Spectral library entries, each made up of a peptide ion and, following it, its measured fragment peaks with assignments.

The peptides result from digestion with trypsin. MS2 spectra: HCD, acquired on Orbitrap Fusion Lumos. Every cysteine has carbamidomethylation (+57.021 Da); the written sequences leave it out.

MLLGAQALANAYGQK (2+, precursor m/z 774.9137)
167.034 / 15
171.113 / 14 <internal-LG>
186.076 / 15
217.082 / 16
217.136 / 100 <a2>
228.674 / 12
242.150 / 16 <internal-LGA>
245.113 / 12
245.132 / 62 <b2>
250.053 / 14
274.092 / 32
284.125 / 13
332.192 / 18 <y3>
373.188 / 13
397.204 / 11
397.329 / 11
449.441 / 13
449.738 / 14
668.107 / 12
670.312 / 11
680.335 / 20 <y6>
751.370 / 49 <y7>
864.459 / 63 <y8>
933.866 / 12
935.493 / 52 <y9>
977.523 / 20
1047.519 / 19
1063.553 / 37 <y10>
1144.384 / 16
1191.616 / 66 <y12>
1192.148 / 14
1304.686 / 19 <y13>
1495.221 / 15
Confidence: 0.99

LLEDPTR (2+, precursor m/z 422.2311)
93.192 / 3
105.001 / 3
120.081 / 3
136.075 / 22
175.119 / 11 <y1>
176.376 / 3
180.102 / 3
185.128 / 4
195.191 / 3
199.180 / 86 <a2>
212.020 / 3
215.139 / 3 <internal-LE-CO>
215.801 / 3
227.176 / 15 <b2>
235.144 / 4
243.134 / 7 <internal-LE>
243.525 / 3
260.427 / 3
277.626 / 4
326.194 / 3
356.193 / 8 <y3-NH3>
373.219 / 100 <y3>
383.203 / 3
400.230 / 9
401.286 / 8
451.117 / 3
488.245 / 16 <y4>
500.354 / 6
561.046 / 3
571.388 / 5
580.277 / 4
596.349 / 6
599.278 / 8 <y5-H2O>
617.287 / 89 <y5>
624.303 / 3
662.222 / 3
680.329 / 6
685.432 / 5
725.430 / 4
730.372 / 28 <y6>
741.268 / 4
Confidence: 0.99

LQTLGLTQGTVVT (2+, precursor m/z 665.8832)
171.149 / 15 <internal-VV-CO>
187.144 / 9 <internal-TL-CO>
199.144 / 9 <internal-VV>
201.123 / 23 <y2-H2O>
212.103 / 10 <internal-QT-H2O>
215.138 / 9 <internal-TL>
219.134 / 96 <y2>
225.124 / 21 <b2-NH3>
230.114 / 26 <internal-QT>
240.134 / 24
242.150 / 100 <b2>
254.151 / 7 <internal-TLG-H2O>
269.125 / 14 <internal-TQG-H2O>
272.160 / 12 <internal-TLG>
287.135 / 8 <internal-TQG>
325.187 / 33 <b3-H2O>
343.197 / 40 <b3>
355.217 / 8
357.213 / 8 <internal-GTVV>
367.234 / 14
370.170 / 23
385.245 / 13 <internal-TLGL>
400.216 / 10 <internal-QTLG>
419.246 / 10 <y4>
438.271 / 15 <b4-H2O>
456.281 / 9 <b4>
456.763 / 11
468.278 / 9
469.239 / 12
487.250 / 9
489.272 / 8
495.292 / 12 <b5-H2O>
498.279 / 19
498.325 / 7
513.302 / 20 <b5>
527.789 / 26
568.307 / 10
581.365 / 9
582.320 / 8
586.320 / 8 <y6-H2O>
596.339 / 13
598.391 / 10 <a6>
608.376 / 24 <b6-H2O>
614.348 / 10
626.387 / 29 <b6>
632.372 / 9
639.344 / 14
653.360 / 16
671.371 / 10
709.424 / 12 <b7-H2O>
727.430 / 15 <b7>
752.430 / 8
754.405 / 20
805.420 / 8
835.471 / 8
837.480 / 15 <b8-H2O>
853.472 / 12
855.494 / 10 <b8>
894.496 / 9 <b9-H2O>
912.513 / 8 <b9>
977.538 / 18
995.549 / 58 <b10-H2O>
1013.562 / 10 <b10>
1094.614 / 15 <b11-H2O>
Confidence: 0.99

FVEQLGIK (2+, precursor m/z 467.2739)
101.071 / 1 <imm Q>
120.081 / 100 <imm F>
129.102 / 3 <y1-H2O>
130.086 / 3 <y1-NH3>
147.113 / 8 <y1>
185.165 / 4
219.149 / 72 <a2>
229.118 / 2 <internal-VE>
240.098 / 2 <internal-EQ-H2O>
247.144 / 12 <b2>
258.108 / 5 <internal-EQ>
260.197 / 3 <y2>
317.218 / 12 <y3>
325.186 / 2
329.680 / 1
353.181 / 4 <internal-EQL-H2O>
371.191 / 1 <internal-EQL>
410.203 / 6
428.212 / 5 <internal-EQLG>
430.301 / 12 <y4>
513.301 / 2
527.281 / 2
540.349 / 2
541.293 / 2
541.334 / 3 <y5-NH3>
558.362 / 5 <y5>
640.364 / 1
652.364 / 1
658.343 / 2
663.356 / 1
669.392 / 12 <y6-H2O>
687.401 / 66 <y6>
720.376 / 5
786.469 / 22 <y7>
Confidence: 0.99